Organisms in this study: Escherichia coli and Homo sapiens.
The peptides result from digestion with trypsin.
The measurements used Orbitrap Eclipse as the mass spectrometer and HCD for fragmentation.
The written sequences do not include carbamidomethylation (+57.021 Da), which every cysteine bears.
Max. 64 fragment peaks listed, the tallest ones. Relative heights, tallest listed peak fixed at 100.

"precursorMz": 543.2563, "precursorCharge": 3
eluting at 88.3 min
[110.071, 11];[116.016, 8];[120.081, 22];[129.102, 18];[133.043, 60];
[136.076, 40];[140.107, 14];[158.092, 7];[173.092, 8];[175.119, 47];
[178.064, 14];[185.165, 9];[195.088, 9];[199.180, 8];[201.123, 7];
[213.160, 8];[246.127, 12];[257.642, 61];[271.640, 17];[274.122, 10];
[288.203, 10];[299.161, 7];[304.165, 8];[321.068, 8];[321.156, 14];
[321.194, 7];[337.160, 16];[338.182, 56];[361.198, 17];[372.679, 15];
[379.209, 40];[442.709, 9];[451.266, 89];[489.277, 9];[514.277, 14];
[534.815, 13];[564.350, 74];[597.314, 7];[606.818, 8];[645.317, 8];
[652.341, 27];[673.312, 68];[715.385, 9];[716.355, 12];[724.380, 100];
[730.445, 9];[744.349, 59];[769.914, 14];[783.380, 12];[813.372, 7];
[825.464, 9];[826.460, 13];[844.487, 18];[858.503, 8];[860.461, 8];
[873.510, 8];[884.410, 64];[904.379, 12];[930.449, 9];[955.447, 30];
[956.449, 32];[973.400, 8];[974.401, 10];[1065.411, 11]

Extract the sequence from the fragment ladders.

Precursor m/z = 543.2563, charge = 3+, neutral mass = 1626.747 Da.

y series, C-terminal end first, starting from the mass of water plus a proton (19.018):
y1 175.119: +156.101 = R
y2 338.182: +163.063 = Y
y3 451.266: +113.084 = L/I
y4 564.350: +113.084 = L/I
y5 724.380: +160.030 = C(+57.02)
y6 884.410: +160.030 = C(+57.02)
y7 955.447: +71.037 = A
From the last y ion to the whole peptide (MH+): 672.31 = unidentified residues

b series | from N-terminus | start H+ (1.007):
b2 195.088: +194.081 = a gap, perhaps G + H
b(n) 379.209: +184.121 = a gap, perhaps A + L/I
b(n) 673.312: +294.103 = a gap, perhaps F + M(+15.99), or M + Y
b(n) 744.349: +71.037 = A
b(n) 904.379: +160.030 = C(+57.02)

Reading, N- to C-terminus: {194.081}{184.121}{294.103}ACCLLYR (unresolved stretches are given as masses). Any L could be I.

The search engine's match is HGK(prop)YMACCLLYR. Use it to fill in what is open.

- HG: calculated 194.080, observed 194.081
- K(prop): calculated 184.121, observed 184.121
- YM: calculated 294.104, observed 294.103
The whole peptide comes to 1626.747 Da, against 1626.747 measured.

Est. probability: 90%
Marked peaks:
ion	m/z
y1 +R	175.119
y2 +Y	338.182
y3 +L	451.266
y4 +L	564.350
y5 +C	724.380
y6 +C	884.410
y6++	442.709
y7 +A	955.447
b2 +HG	195.088
b3 +K(prop)	379.209
b4++ +Y	271.640
b5 +M	673.312
b5++	337.160
b6 +A	744.349
b6++	372.679
b7 +C	904.379
y1-NH3	158.092
y2-NH3	321.156
b3-H2O	361.198
a5	645.317
a6	716.355
int CL-CO	246.127
int CL	274.122
int CC	321.068
immonium H	110.071
immonium C(cam)	133.043
immonium Y	136.076
y7 iso1	956.449